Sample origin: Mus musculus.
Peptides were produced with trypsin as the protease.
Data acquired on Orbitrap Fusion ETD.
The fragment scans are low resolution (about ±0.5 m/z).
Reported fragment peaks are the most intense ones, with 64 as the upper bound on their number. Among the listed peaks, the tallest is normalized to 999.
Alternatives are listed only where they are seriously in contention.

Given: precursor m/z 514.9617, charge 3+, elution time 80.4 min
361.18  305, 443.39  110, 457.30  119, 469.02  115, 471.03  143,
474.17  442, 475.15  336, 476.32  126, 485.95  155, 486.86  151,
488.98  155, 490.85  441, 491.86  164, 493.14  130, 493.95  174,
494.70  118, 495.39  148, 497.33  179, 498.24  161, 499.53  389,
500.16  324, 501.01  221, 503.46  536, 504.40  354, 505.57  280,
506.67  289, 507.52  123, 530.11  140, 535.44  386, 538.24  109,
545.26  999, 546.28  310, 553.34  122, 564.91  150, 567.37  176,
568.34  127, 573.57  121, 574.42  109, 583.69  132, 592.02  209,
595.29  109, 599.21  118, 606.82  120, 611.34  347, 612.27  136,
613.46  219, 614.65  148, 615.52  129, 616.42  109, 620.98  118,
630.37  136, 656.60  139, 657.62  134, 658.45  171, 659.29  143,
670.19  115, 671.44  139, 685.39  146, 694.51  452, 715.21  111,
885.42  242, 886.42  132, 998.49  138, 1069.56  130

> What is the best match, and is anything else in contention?
LGILGLCNTLAIEGR 0.99

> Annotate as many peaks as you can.
y3 = 361.18, b9++ = 443.39, y4 = 474.17, y9++ = 488.98, b10-H2O++ = 490.85, b10++ = 499.53, b11++ = 535.44, y5 = 545.26, y5 13C = 546.28, b6 = 567.37, b12++ = 592.02, y12++ = 630.37, b13++ = 656.60, y6 = 658.45, b9 = 885.42, b9 13C = 886.42, b10 = 998.49, b11 = 1069.56

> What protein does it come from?
Peroxisomal multifunctional enzyme type 2 (Hsd17b4, P51660), residues 169 to 183.

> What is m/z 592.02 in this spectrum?
The signal at m/z 592.02 is annotated b12++: the first 12 residues (LGILGLCNTLAI), charge 2+.